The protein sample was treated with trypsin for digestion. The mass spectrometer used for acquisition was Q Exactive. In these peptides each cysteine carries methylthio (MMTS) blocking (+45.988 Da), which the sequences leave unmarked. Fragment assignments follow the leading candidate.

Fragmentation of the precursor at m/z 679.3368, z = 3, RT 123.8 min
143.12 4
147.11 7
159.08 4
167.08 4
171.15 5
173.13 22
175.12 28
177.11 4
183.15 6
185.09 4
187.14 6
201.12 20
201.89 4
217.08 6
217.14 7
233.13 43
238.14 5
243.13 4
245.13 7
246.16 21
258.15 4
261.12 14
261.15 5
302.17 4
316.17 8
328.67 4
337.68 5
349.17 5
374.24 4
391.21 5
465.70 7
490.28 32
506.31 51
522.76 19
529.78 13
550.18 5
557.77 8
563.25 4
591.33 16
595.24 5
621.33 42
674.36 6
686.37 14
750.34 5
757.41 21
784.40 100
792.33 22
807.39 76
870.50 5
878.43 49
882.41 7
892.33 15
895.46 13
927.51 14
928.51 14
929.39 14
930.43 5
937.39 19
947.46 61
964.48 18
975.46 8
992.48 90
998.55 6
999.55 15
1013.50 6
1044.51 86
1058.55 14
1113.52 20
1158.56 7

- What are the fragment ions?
  173.13 internal VT-CO, 175.12 y1, 201.12 internal VT, 217.08 internal TD, 233.13 internal PY-CO, 261.12 internal PY, 302.17 y5-H2O++, 337.68 b6-H2O++, 391.21 b3, 490.28 b4, 506.31 y4, 522.76 y8++, 591.33 b5, 621.33 y5, 674.36 b6-H2O, 784.40 y6, 807.39 b7, 878.43 b8, 930.43 y7-NH3, 947.46 y7, 964.48 a9, 975.46 b9-NH3, 992.48 b9, 1044.51 y8, 1158.56 y9

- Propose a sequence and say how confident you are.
  RSFVTTDANPYYDAFIR
Posterior probability: 0.99

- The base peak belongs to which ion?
  The signal at m/z 784.40 is annotated y6: the last 6 residues (YDAFIR), charge 1+.

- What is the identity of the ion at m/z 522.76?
  For m/z 522.76, the assignment is y8++: the last 8 residues (PYYDAFIR), charge 2+.